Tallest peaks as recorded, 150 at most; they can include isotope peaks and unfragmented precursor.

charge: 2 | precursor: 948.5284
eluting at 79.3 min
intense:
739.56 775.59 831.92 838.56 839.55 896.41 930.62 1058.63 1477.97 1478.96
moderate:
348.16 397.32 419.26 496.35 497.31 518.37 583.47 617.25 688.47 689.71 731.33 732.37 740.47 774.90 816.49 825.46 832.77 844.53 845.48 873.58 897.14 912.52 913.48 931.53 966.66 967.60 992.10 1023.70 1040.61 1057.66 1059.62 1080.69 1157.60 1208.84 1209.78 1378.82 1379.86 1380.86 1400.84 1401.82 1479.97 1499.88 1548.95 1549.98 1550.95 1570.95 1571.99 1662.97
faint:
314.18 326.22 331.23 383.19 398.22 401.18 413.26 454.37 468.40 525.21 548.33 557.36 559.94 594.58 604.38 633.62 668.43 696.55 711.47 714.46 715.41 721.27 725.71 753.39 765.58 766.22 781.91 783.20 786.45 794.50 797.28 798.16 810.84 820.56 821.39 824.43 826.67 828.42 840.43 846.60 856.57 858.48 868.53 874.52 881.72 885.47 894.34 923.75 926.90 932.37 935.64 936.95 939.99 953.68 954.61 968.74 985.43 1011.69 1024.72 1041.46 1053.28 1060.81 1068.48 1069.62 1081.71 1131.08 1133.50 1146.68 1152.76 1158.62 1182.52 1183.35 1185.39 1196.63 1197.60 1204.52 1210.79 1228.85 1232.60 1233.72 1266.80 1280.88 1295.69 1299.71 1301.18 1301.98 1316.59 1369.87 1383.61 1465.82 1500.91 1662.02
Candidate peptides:
1. ILVAVGDAVQGGQGLVALES (high, 99%)
Mods: none
Molecular formula: C83H142N22O28
Precursor mass error: +3.1 ppm
Bond coverage: 14 of 19
Protein's organism: Cutibacterium granulosum
Precursor neutral mass: 1895.042 Da
Residues whose order the peaks leave open: I1-V3, G6-D7, G14-L15, E19-S20
Ions assigned: {"348.16": "y3", "419.26": "y4", "518.37": "y5", "688.47": "y7", "816.49": "y8", "873.58": "y9", "930.62": "y10", "1058.63": "y11", "1157.60": "y12", "1228.85": "y13", "1400.84": "y15", "1499.88": "y16", "1570.95": "y17", "326.22": "b3", "397.32": "b4", "496.35": "b5", "668.43": "b7", "739.56": "b8", "838.56": "b9", "966.66": "b10", "1023.70": "b11", "1080.69": "b12", "1208.84": "b13", "1378.82": "b15", "1477.97": "b16", "1548.95": "b17", "1662.02": "b18", "856.57": "y9-17", "1040.61": "y11-18", "820.56": "b9-18", "468.40": "a5", "711.47": "a8", "497.31": "b5+i", "740.47": "b8+i", "839.55": "b9+i", "874.52": "y9+i", "931.53": "y10+i", "967.60": "b10+i", "1024.72": "b11+i", "1041.46": "y11-18+i", "1059.62": "y11+i", "1081.71": "b12+i", "1158.62": "y12+i", "1209.78": "b13+i", "1401.82": "y15+i", "1478.96": "b16+i", "1500.91": "y16+i", "1549.98": "b17+i", "1571.99": "y17+i"}

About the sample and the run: Material from Cutibacterium granulosum DSM 20700 was analysed. The peptides come from proteins digested with trypsin. Instrument = Orbitrap Fusion Lumos; fragmentation = CID. Fragment masses are of low resolution, good to about 0.5 m/z.